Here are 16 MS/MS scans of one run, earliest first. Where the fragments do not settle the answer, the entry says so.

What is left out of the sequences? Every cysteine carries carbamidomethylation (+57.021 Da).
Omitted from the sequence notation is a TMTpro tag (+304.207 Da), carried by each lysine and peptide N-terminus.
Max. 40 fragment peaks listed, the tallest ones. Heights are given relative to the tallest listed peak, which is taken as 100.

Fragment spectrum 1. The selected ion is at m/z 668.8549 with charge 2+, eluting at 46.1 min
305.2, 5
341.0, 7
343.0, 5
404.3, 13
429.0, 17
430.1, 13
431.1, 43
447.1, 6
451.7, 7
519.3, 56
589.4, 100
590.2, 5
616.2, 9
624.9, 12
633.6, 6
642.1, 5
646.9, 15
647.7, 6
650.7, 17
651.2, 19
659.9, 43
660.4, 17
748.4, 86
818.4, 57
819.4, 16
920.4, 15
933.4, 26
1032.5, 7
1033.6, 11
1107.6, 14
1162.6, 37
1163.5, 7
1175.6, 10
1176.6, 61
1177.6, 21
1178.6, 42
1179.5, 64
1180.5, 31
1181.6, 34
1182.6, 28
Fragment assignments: 589.4 -> y5; 818.4 -> y7; 933.4 -> y8; 404.3 -> b1; 519.3 -> b2; 748.4 -> b4; 819.4 -> b5; 920.4 -> b6; 1033.6 -> b7; 1162.6 -> b8; 616.2 -> b3-NH3; 659.9 -> prec-H2O++; 590.2 -> y5 isotope; 1163.5 -> b8 isotope
Proposed sequence: VDNDATLER
Confidence: 0.99
Elemental formula: C49[13C]7H94N14[15N]2O21

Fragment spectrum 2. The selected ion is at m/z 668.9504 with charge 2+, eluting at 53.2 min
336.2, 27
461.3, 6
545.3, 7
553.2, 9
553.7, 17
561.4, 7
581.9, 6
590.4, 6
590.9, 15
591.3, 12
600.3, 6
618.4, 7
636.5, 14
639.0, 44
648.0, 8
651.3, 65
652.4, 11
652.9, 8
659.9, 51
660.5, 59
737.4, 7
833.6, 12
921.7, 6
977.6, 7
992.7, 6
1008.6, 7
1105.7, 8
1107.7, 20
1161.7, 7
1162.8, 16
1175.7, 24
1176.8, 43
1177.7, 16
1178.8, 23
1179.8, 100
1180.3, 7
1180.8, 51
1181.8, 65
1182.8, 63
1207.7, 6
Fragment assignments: 600.3 -> y6; 737.4 -> b1; 921.7 -> b3; 992.7 -> b4; 1105.7 -> b5; 553.7 -> b5++; 1162.8 -> b6; 581.9 -> b6++; 659.9 -> prec-H2O++
Proposed sequence: KALALGR
Confidence: 0.98
Elemental formula: C48[13C]14H111N13[15N]4O14

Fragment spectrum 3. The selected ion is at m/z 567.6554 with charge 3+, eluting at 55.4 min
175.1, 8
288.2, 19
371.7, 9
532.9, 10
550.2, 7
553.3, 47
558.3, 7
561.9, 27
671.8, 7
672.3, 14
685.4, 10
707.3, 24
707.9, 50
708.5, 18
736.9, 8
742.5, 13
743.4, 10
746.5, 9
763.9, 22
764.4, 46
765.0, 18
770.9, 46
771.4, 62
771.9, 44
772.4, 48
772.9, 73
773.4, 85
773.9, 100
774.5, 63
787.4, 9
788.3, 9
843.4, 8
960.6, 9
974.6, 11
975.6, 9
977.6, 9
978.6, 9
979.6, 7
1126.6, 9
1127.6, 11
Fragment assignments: 175.1 -> y1; 288.2 -> y2; 685.4 -> y7; 742.5 -> y8; 371.7 -> y8++; 843.4 -> y9; 1126.6 -> y11; 671.8 -> b11++; 707.3 -> b12++; 764.4 -> b13++; 558.3 -> b3-NH3; 561.9 -> prec-H2O+++
Proposed sequence: GGRPWTGPGTAALR
Confidence: 0.90
Elemental formula: C69[13C]7H122N22[15N]2O20
Protein: Polysaccharide lyase, family 8 (KY5_6364, A0A291QIH0)

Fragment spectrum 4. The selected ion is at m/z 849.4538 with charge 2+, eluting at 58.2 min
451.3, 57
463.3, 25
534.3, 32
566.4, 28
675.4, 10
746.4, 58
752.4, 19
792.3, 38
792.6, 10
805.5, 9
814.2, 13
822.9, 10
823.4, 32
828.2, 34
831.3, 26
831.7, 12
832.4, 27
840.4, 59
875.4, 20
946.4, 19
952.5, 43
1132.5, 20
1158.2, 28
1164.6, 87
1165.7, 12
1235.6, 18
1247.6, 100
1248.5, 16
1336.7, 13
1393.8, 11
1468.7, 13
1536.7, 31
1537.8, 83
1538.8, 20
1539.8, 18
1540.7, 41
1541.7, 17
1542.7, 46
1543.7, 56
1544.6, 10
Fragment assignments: 451.3 -> y1; 566.4 -> y2; 752.4 -> y3; 823.4 -> y4; 952.5 -> y5; 1164.6 -> y7; 1235.6 -> y8; 1336.7 -> y9; 463.3 -> b2; 534.3 -> b3; 746.4 -> b5; 875.4 -> b6; 946.4 -> b7; 1132.5 -> b8; 1247.6 -> b9; 805.5 -> y4-H2O; 840.4 -> prec-H2O++; 1165.7 -> y7 isotope; 1248.5 -> b9 isotope
Proposed sequence: GTAPDEAWDK
Confidence: 0.99
Elemental formula: C63[13C]14H118N14[15N]4O24
Protein: Putative sugar binding secreted protein (KY5_2940, A0A291Q8S2)

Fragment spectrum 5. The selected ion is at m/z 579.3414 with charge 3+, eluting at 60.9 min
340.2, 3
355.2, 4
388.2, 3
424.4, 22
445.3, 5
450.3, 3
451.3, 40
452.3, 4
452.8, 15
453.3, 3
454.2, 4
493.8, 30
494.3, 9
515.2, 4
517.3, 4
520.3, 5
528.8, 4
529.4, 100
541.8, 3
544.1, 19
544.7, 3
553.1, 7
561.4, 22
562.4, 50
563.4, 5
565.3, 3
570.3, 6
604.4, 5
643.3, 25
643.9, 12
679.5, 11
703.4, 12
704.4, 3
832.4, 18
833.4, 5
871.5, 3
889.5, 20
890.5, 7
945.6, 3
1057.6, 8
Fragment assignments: 451.3 -> y1; 679.5 -> y3; 424.4 -> y5++; 452.8 -> y6++; 517.3 -> y7++; 604.4 -> b3; 703.4 -> b4; 832.4 -> b5; 889.5 -> b6; 445.3 -> b6++; 493.8 -> b7++; 1057.6 -> b8; 529.4 -> b8++; 643.3 -> b10++; 562.4 -> y2-H2O; 871.5 -> b6-H2O; 520.3 -> b8-H2O++; 452.3 -> y1 isotope; 704.4 -> b4 isotope; 833.4 -> b5 isotope; 890.5 -> b6 isotope
Proposed sequence: AVEVEGPAVEK
Confidence: 0.99
Elemental formula: C65[13C]14H132N14[15N]4O24
Protein: Zinc uptake regulation protein (KY5_2613, A0A291Q7D3)

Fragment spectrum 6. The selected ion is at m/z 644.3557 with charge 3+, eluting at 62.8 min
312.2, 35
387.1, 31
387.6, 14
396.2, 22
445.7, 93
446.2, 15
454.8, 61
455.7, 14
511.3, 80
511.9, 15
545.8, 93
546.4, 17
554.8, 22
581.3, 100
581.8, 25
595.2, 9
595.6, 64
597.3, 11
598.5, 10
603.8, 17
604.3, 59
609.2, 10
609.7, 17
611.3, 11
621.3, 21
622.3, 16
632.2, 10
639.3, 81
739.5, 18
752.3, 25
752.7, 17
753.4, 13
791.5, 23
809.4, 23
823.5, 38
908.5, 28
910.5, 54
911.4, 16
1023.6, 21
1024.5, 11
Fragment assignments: 312.2 -> y2; 639.3 -> y5; 752.3 -> y6; 823.5 -> y7; 910.5 -> y8; 1023.6 -> y9; 809.4 -> b5; 908.5 -> b6; 454.8 -> b6++; 511.3 -> b7++; 554.8 -> b8++; 621.3 -> y5-H2O; 791.5 -> b5-H2O; 545.8 -> b8-H2O++; 581.3 -> b9-H2O++; 911.4 -> y8 isotope; 1024.5 -> y9 isotope
Proposed sequence: SNTTTVLSALPTEHR
Confidence: 0.99
Elemental formula: C76[13C]7H140N22[15N]2O28
Protein: cAMP-binding proteins-catabolite gene activator and regulatory subunit of cAMP-dependent protein kinase (KY5_7547, A0A291QM98)

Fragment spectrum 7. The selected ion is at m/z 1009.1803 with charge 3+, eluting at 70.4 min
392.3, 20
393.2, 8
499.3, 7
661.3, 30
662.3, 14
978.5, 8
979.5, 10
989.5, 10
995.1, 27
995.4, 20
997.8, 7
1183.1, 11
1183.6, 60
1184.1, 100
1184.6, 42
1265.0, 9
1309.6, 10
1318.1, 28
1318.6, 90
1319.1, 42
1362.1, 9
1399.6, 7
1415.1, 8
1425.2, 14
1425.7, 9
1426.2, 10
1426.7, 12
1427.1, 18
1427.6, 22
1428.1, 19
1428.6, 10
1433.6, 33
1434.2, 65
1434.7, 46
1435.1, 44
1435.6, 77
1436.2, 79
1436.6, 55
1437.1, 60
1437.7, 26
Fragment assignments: 499.3 -> y4; 995.4 -> y8; 1183.6 -> y20++; 1318.1 -> y23++; 392.3 -> b1; 661.3 -> b4; 1426.7 -> b23++; 978.5 -> y8-NH3; 1427.6 -> y12-H2O; 662.3 -> b4 isotope
Proposed sequence: SPGDSQQQFSLTTTFTPNERPNLR
Confidence: 0.60

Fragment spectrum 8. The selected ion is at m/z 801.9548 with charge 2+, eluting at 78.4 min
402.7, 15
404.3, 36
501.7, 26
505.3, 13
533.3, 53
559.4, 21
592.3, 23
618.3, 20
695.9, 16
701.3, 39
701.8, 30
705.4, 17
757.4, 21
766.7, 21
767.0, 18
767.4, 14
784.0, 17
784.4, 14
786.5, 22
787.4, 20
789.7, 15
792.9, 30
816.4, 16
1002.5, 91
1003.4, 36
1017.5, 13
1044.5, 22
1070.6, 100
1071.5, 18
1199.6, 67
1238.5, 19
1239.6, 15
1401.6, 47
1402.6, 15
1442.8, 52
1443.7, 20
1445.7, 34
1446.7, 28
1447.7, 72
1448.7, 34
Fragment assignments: 559.4 -> y5; 787.4 -> y7; 1070.6 -> y10; 1199.6 -> y11; 404.3 -> b1; 533.3 -> b2; 816.4 -> b5; 1044.5 -> b7; 505.3 -> a2; 792.9 -> prec-H2O++; 1071.5 -> y10 isotope
Proposed sequence: VEPGEVESALLR
Confidence: 0.90
Elemental formula: C64[13C]7H120N16[15N]2O23
Protein: Siderophore biosynthesis non-ribosomal peptide synthetase modules, Bacillibactin synthetase component F (KY5_0912, A0A291Q2E3)

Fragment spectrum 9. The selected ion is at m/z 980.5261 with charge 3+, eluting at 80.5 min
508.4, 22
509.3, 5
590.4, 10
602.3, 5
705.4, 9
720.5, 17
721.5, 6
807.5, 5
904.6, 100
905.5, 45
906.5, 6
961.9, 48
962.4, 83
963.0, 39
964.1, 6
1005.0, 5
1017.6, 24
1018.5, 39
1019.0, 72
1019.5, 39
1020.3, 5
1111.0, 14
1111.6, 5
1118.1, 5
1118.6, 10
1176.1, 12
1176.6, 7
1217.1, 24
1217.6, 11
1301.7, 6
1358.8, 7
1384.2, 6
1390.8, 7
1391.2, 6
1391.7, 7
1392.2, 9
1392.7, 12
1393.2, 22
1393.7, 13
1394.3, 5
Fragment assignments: 508.4 -> y2; 720.5 -> y4; 807.5 -> y5; 904.6 -> y6; 1017.6 -> y7; 1118.1 -> y18++; 1176.1 -> y19++; 590.4 -> b3; 705.4 -> b4; 1301.7 -> b9; 962.4 -> b15++; 1019.0 -> b16++; 1111.0 -> b18++; 1217.1 -> b20++; 1390.8 -> y10-NH3; 721.5 -> y4 isotope; 905.5 -> y6 isotope
Proposed sequence: GLDDRIEVVSGSFQDIPSPDGK
Confidence: 0.90
Elemental formula: C116[13C]14H209N29[15N]4O43
Protein: Dimethylglycine N-methyltransferase (KY5_7985c, A0A291QND0)

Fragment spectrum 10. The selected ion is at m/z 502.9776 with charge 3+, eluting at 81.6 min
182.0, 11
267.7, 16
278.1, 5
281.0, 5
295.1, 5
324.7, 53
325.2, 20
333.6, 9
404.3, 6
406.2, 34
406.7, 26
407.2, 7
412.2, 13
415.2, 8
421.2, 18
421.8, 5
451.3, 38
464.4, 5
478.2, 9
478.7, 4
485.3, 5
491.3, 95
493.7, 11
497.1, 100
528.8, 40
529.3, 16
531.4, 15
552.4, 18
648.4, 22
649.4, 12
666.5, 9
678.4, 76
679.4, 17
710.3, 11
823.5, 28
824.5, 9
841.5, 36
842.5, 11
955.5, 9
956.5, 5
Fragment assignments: 451.3 -> y1; 552.4 -> y2; 666.5 -> y3; 333.6 -> y3++; 415.2 -> y4++; 531.4 -> b2; 678.4 -> b3; 841.5 -> b4; 421.2 -> b4++; 955.5 -> b5; 478.2 -> b5++; 528.8 -> b6++; 648.4 -> y3-H2O; 406.2 -> y4-H2O++; 412.2 -> b4-H2O++; 497.1 -> prec-H2O+++; 679.4 -> b3 isotope; 842.5 -> b4 isotope; 956.5 -> b5 isotope
Proposed sequence: LLFYNTK
Confidence: 0.99
Elemental formula: C60[13C]14H117N11[15N]4O17
Protein: Putative secreted solute-binding protein (KY5_3679c, A0A291QB37)

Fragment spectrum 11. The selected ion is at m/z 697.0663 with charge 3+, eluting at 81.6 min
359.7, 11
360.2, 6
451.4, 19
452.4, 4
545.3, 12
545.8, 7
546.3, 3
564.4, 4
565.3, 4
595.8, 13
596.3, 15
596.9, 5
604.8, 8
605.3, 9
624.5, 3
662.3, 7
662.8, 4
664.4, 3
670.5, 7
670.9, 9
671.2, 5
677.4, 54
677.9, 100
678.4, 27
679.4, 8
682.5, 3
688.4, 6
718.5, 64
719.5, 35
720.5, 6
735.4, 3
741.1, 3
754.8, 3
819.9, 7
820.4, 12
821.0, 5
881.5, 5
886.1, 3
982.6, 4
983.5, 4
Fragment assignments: 451.4 -> y1; 564.4 -> y2; 718.5 -> y4; 359.7 -> y4++; 881.5 -> y5; 982.6 -> y6; 604.8 -> b9++; 545.3 -> b8-H2O++; 595.8 -> b9-H2O++; 677.4 -> b10-H2O++ or a4; 452.4 -> y1 isotope; 719.5 -> y4 isotope
Proposed sequence: TVAEAMTVTYPGLK
Confidence: 0.90
Elemental formula: C82[13C]14H159N17[15N]4O27S
Protein: Beta-lactamase class C penicillin binding protein (KY5_2462, A0A291Q6R9)

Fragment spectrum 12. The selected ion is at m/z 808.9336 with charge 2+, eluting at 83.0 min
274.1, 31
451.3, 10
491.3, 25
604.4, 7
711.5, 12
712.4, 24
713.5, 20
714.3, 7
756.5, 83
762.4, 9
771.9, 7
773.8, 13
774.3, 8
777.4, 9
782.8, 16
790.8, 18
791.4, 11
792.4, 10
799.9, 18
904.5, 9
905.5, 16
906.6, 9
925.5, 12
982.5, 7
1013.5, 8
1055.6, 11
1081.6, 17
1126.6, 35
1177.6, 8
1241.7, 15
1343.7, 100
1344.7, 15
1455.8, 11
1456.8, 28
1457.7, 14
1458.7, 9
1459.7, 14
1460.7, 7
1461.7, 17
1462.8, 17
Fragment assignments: 274.1 -> y2; 1013.5 -> y9; 1126.6 -> y10; 1241.7 -> y11; 491.3 -> b2; 604.4 -> b3; 762.4 -> b5; 925.5 -> b6; 982.5 -> b7; 1081.6 -> b8; 1343.7 -> b10; 799.9 -> prec-H2O++; 1344.7 -> b10 isotope
Proposed sequence: ADLSAYGVFDVR
Confidence: 0.99
Elemental formula: C67[13C]7H114N16[15N]2O22
Protein: UTP--glucose-1-phosphate uridylyltransferase (KY5_0696c, A0A291Q2M0)

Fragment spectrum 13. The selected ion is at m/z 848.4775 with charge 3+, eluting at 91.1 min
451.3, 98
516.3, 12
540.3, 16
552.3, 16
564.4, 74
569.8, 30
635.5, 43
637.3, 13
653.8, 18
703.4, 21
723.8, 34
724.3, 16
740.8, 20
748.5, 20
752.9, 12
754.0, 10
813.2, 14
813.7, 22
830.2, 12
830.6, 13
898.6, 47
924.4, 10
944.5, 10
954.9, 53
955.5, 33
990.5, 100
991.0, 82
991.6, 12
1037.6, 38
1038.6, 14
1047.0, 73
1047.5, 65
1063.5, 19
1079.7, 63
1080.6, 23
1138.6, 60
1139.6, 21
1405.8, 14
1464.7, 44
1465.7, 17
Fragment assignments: 451.3 -> y1; 564.4 -> y2; 635.5 -> y3; 748.5 -> y4; 1079.7 -> y7; 540.3 -> y7++; 1405.8 -> y11; 703.4 -> y11++; 924.4 -> b6; 1037.6 -> b7; 1138.6 -> b8; 569.8 -> b8++; 653.8 -> b10++; 1464.7 -> b12; 898.6 -> b15++; 954.9 -> b16++; 990.5 -> b17++; 1047.5 -> b18++; 723.8 -> b12-H2O++; 1038.6 -> b7 isotope; 1080.6 -> y7 isotope; 1139.6 -> b8 isotope; 1465.7 -> b12 isotope
Proposed sequence: FCPTGGITPASAPAYLALK
Confidence: 0.99
Elemental formula: C105[13C]14H189N23[15N]4O31S
Protein: 2-dehydro-3-deoxy-phosphogluconate aldolase (KY5_2357, A0A291Q7A1)

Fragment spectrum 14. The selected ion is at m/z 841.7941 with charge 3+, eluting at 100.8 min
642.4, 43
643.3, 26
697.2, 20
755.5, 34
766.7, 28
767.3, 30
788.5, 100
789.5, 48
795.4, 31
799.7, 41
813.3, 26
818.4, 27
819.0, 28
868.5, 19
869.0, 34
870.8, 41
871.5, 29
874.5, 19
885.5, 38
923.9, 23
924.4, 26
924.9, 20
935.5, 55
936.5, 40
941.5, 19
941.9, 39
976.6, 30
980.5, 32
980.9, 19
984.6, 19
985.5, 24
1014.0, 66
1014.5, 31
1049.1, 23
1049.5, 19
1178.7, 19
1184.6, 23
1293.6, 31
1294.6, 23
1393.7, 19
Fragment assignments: 642.4 -> y5; 755.5 -> y6; 984.6 -> y8; 1178.7 -> y10; 1293.6 -> y11; 697.2 -> y12++; 795.4 -> y14++; 868.5 -> y15++; 788.5 -> b5; 935.5 -> b6; 941.9 -> b15++; 818.4 -> b13-H2O++; 980.9 -> b16-H2O++; 789.5 -> b5 isotope; 936.5 -> b6 isotope; 1294.6 -> y11 isotope
Proposed sequence: AILADFPVVDGHNDLPWALR
Confidence: 0.90
Elemental formula: C111[13C]7H180N28[15N]2O31
Protein: Putative dipeptidase (KY5_3220c, A0A291Q9J8)

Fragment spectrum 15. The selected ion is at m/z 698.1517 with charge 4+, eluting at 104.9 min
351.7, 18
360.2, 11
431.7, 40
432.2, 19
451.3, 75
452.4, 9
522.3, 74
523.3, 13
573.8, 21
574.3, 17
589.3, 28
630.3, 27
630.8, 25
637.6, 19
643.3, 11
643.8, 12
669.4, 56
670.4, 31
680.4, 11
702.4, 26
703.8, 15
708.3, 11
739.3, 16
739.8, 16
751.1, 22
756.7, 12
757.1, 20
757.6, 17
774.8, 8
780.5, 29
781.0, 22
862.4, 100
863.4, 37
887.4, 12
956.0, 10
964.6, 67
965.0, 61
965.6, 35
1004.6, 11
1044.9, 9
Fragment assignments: 451.3 -> y1; 522.3 -> y2; 669.4 -> y3; 887.4 -> y13++; 964.6 -> y15++; 1044.9 -> y16++; 589.3 -> b3; 702.4 -> b4; 862.4 -> b5; 431.7 -> b5++; 1004.6 -> b16++; 452.4 -> y1 isotope; 523.3 -> y2 isotope; 670.4 -> y3 isotope; 863.4 -> b5 isotope
Proposed sequence: VNALCPGPVNTPLLQELFAK
Confidence: 0.90
Elemental formula: C115[13C]14H211N27[15N]4O34S

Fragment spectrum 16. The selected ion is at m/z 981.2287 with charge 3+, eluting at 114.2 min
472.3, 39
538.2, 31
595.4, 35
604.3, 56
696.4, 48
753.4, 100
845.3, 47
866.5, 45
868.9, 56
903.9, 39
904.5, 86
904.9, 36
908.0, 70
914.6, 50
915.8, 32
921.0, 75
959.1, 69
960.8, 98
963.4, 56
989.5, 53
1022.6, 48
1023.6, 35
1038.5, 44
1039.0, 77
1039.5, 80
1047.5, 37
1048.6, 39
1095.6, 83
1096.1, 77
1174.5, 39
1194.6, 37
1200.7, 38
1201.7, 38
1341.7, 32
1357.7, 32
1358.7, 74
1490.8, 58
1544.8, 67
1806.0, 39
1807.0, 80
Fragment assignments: 538.2 -> y2; 595.4 -> y3; 696.4 -> y4; 753.4 -> y5; 866.5 -> y6; 1022.6 -> y8; 921.0 -> y16++; 1200.7 -> b9; 868.9 -> b14++; 1807.0 -> b15; 904.5 -> b15++; 960.8 -> b16++; 989.5 -> b17++; 1039.0 -> b18++; 1174.5 -> b21++; 1023.6 -> y8 isotope
Proposed sequence: IVETAVALVDAEYGALGVIGTGSK
Confidence: 0.90
Elemental formula: C120[13C]14H223N27[15N]4O41

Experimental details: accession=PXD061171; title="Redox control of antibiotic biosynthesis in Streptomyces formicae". Sample origin: Streptomyces formicae. Protein digestion was performed with trypsin. MS instrument: Orbitrap Eclipse | fragmentation: CID. Expect fragment mass errors of up to 0.5 m/z.